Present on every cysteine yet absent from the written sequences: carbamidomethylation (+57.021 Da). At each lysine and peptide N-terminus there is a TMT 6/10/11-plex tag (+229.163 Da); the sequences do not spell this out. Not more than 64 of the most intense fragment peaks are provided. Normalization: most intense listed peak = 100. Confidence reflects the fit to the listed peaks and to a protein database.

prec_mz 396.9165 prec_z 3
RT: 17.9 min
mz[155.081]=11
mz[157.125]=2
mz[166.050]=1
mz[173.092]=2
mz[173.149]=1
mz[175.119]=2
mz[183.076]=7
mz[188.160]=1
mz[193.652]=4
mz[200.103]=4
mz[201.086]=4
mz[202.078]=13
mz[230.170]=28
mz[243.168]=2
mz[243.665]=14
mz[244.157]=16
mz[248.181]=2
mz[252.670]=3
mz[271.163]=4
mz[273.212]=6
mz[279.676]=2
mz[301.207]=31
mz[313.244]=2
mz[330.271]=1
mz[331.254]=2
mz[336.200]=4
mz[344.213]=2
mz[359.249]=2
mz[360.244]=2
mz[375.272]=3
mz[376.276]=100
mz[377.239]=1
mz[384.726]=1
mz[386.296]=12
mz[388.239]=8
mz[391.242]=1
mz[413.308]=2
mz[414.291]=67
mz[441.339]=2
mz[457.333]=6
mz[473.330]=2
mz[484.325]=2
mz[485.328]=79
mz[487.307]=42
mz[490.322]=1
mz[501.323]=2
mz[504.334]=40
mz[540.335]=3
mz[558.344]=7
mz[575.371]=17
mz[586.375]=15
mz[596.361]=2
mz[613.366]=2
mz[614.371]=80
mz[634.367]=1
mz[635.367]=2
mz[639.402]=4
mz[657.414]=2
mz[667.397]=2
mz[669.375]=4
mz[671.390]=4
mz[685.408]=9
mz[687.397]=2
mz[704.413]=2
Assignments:
- 173.092: AE-CO internal
- 183.076: AE-H2O internal
- 200.103: AQ internal
- 201.086: AE internal
- 230.170: cleaved tag
- 244.157: y2-NH3++
- 252.670: y2++
- 273.212: a1
- 279.676: y3-NH3++
- 301.207: b1
- 359.249: y1-NH3
- 376.276: y1
- 386.296: a2
- 391.242: precursor-NH3+++
- 414.291: b2
- 457.333: a3
- 485.328: b3
- 487.307: y2-NH3
- 504.334: y2
- 558.344: y3-NH3
- 575.371: y3
- 586.375: a4
- 596.361: b4-H2O
- 614.371: b4
- 657.414: a5
- 667.397: b5-H2O
- 685.408: b5
- 704.413: y4
Proposed peptide: AIAEAQK
How sure: almost certain
Other contenders: n/a
PTMs: only the fixed ones | Monoisotopic mass: 1187.7280 Da | Intensity explained: 83% | Order not shown by the fragments: none

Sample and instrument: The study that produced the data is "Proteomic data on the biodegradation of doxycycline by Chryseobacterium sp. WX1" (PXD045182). The sample material stems from Chryseobacterium sp. P567. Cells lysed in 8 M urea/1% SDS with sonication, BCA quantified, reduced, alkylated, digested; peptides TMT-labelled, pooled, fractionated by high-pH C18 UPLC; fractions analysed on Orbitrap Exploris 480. Sample details: strain: WX1; material: cells; time: 24 h; medium: doxycycline degradation medium. The peptides come from proteins digested with trypsin. Note that the data were acquired on Orbitrap Exploris 480 with HCD fragmentation.